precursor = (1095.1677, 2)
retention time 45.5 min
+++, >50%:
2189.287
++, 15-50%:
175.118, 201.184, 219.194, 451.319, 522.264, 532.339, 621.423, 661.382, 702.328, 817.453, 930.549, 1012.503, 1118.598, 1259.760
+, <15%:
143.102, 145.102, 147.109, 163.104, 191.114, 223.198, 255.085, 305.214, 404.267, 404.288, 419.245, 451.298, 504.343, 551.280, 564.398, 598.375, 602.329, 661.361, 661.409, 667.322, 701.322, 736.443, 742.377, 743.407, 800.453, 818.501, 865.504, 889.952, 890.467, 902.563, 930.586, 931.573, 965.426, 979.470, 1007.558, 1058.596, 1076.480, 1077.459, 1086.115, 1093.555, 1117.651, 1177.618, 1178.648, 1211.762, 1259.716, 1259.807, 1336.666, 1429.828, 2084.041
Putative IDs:
1. [iTRAQ8plex]-NLEVGIPALLEDGIK[iTRAQ8plex] (prob. 99%)
Mods: an iTRAQ 8-plex tag on the N-terminus and an iTRAQ 8-plex tag on K15; Formula: C85[13C]14H169N23[15N]2O29; Error: +12.8 ppm; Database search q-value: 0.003; Observed mass: 2188.321 Da
Marked peaks: prec 2189.287 | y1 451.319 | y3 621.423 | b6 930.549 | y9 1259.760 | b3 661.382 | b2 532.339 | whole tag 305.214 | a6 902.563 | y4 736.443 | y5 865.504 | y2 564.398 | b5-NH3 800.453 | a2 504.343

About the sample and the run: Sample source (organism): Arachis hypogaea. The sample: run type: fraction series; material: shell; extract: high-pH reversed-phase peptide fraction; itraq channels: mixed treatment conditions. Digestion was done with trypsin. The experiment used TripleTOF 5600 as its mass spectrometer.